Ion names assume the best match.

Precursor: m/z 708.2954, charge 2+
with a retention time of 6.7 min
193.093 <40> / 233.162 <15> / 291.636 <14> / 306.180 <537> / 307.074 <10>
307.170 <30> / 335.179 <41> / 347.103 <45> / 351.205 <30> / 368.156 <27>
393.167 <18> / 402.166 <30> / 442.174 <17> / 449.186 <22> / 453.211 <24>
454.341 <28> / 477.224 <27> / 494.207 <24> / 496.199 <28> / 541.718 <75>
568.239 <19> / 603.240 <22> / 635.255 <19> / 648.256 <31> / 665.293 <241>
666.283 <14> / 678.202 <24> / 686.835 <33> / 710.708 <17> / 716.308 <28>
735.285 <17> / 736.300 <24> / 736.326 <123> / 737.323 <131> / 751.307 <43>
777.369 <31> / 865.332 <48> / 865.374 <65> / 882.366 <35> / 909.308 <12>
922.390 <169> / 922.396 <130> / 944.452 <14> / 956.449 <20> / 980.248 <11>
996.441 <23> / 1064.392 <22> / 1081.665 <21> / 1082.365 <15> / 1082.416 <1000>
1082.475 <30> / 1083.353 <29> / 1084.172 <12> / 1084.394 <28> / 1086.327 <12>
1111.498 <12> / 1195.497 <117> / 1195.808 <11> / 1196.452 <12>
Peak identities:
ion	m/z
y(3) +YDR	453.21
y(4) +D	568.24
y(5) +P	665.29
y(6) +A	736.33
y(7) +E	865.37
y(8) +G	922.39
y(9) +C(cam)	1082.42
y(9)^2	541.72
y(10) +I	1195.50
b(3) +(cam)-YIC(cam)	494.21
b(6) +GEA	751.31
y(5)-17	648.26
y(9)-18	1064.39
a(2)	306.18
internal C(cam)GE	347.10
Leading candidate: (cam)-YIC(cam)GEAPDYDR (good)
Molecular formula: C60H86N16O22S
Theoretical neutral mass: 1414.5823 Da
Mass error: -4.3 ppm
Intensity explained: 68%
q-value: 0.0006
Protein's organism: Mus musculus
Neutral mass: 1414.576 Da

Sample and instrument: Sample: Mus musculus. Conditions of this sample: method: nanoLC-MS/MS, timsTOF Pro. Digestion: trypsin.